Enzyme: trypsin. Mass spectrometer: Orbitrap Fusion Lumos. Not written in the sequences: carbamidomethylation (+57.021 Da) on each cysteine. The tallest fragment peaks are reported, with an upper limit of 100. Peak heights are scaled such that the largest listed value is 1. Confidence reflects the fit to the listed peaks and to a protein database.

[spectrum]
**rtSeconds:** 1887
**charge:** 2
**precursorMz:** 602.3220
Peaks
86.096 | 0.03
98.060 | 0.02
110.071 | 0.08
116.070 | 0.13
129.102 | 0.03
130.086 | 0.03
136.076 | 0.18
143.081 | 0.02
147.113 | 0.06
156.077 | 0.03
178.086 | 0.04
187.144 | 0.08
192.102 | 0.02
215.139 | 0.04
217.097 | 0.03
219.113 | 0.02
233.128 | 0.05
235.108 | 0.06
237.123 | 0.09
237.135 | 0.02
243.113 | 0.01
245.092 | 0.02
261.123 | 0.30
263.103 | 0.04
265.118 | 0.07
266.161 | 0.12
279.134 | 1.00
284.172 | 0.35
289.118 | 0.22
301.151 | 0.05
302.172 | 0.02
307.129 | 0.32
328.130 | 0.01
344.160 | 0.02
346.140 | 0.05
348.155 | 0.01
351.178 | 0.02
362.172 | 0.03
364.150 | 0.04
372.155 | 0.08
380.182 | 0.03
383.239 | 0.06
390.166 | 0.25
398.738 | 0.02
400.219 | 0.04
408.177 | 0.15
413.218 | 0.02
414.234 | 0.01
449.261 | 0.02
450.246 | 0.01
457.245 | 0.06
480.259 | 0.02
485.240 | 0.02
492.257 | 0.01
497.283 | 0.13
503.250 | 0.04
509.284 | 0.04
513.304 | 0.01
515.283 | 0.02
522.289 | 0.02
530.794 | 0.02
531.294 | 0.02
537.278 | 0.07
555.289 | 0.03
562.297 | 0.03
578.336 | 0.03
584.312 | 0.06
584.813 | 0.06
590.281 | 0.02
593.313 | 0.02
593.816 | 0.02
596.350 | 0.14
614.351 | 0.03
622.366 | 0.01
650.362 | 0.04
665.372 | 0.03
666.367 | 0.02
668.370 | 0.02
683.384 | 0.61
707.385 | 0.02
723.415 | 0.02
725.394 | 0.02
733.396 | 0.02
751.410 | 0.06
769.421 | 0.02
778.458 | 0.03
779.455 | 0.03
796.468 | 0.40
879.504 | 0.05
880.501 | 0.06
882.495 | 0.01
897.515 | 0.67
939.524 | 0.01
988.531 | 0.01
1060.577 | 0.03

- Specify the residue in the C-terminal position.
  It is lysine (K).

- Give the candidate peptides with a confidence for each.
    (ac)-TYTISVNVHK	fairly high

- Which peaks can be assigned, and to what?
  * 86.096 = imm. L/I
* 110.071 = imm. H
* 116.070 = a1
* 129.102 = y1-H2O
* 130.086 = y1-NH3
* 136.076 = imm. Y
* 147.113 = y1
* 187.144 = internal TI-CO
* 215.139 = internal TI
* 237.123 = internal YT-CO
* 237.135 = internal VH
* 265.118 = internal YT
* 266.161 = y2-H2O
* 279.134 = a2
* 284.172 = y2
* 289.118 = b2-H2O
* 301.151 = internal SVN
* 302.172 = internal TIS
* 307.129 = b2
* 351.178 = internal NVH
* 380.182 = a3
* 383.239 = y3
* 390.166 = b3-H2O
* 398.738 = y7++
* 400.219 = internal SVNV
* 408.177 = b3
* 414.234 = internal ISVN
* 449.261 = y8++
* 450.246 = internal VNVH
* 480.259 = y4-NH3
* 497.283 = y4
* 503.250 = b4-H2O
* 530.794 = y9++
* 531.294 = y9++ iso1
* 590.281 = b5-H2O
* 593.313 = p-H2O++
* 593.816 = p-H2O++ iso1
* 596.350 = y5
* 665.372 = y6-H2O
* 683.384 = y6
* 778.458 = y7-H2O
* 796.468 = y7
* 879.504 = y8-H2O
* 897.515 = y8
* 1060.577 = y9

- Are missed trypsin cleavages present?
  No missed cleavages.

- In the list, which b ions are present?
  b2 and b3.